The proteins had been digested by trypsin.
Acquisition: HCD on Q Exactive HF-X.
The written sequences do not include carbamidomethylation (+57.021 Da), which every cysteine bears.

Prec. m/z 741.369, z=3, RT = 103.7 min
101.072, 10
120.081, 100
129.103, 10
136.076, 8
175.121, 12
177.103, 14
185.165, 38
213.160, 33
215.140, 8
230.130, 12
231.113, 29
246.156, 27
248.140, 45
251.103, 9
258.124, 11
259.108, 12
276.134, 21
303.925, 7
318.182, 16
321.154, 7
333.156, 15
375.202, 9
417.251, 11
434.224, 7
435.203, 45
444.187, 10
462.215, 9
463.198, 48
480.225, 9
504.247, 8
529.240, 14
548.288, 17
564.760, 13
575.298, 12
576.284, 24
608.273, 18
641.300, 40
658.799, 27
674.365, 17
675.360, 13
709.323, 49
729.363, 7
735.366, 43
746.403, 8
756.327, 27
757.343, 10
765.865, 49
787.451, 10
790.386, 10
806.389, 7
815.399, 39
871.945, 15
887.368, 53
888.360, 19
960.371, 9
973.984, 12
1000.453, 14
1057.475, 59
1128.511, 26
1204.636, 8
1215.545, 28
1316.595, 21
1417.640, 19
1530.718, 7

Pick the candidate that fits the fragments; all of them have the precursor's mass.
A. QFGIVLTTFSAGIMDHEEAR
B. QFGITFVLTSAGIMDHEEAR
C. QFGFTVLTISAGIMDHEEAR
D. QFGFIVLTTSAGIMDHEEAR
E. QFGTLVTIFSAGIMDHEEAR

Candidate D.

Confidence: almost certain, 99%
Peak labels: [(175.121, "y1"), (246.156, "y2"), (375.202, "y3"), (504.247, "y4"), (641.300, "y5"), (321.154, "y5(2+)"), (756.327, "y6"), (887.368, "y7"), (444.187, "y7(2+)"), (1000.453, "y8"), (1057.475, "y9"), (529.240, "y9(2+)"), (1128.511, "y10"), (564.760, "y10(2+)"), (1215.545, "y11"), (608.273, "y11(2+)"), (1316.595, "y12"), (658.799, "y12(2+)"), (1417.640, "y13"), (709.323, "y13(2+)"), (1530.718, "y14"), (765.865, "y14(2+)"), (815.399, "y15(2+)"), (871.945, "y16(2+)"), (973.984, "y18(2+)"), (276.134, "b2"), (333.156, "b3"), (480.225, "b4"), (806.389, "y15-H2O(2+)"), (258.124, "b2-H2O"), (259.108, "b2-NH3"), (462.215, "b4-H2O"), (463.198, "b4-NH3"), (575.298, "b5-H2O"), (576.284, "b5-NH3"), (674.365, "b6-H2O"), (787.451, "b7-H2O"), (1204.636, "b12-H2O"), (101.072, "a1"), (248.140, "a2"), (735.366, "precursor-H2O(3+)"), (185.165, "int(IV-CO)"), (213.160, "int(IV)"), (215.140, "int(LT)"), (318.182, "int(GFI)"), (417.251, "int(GFIV)"), (120.081, "Imm-F")]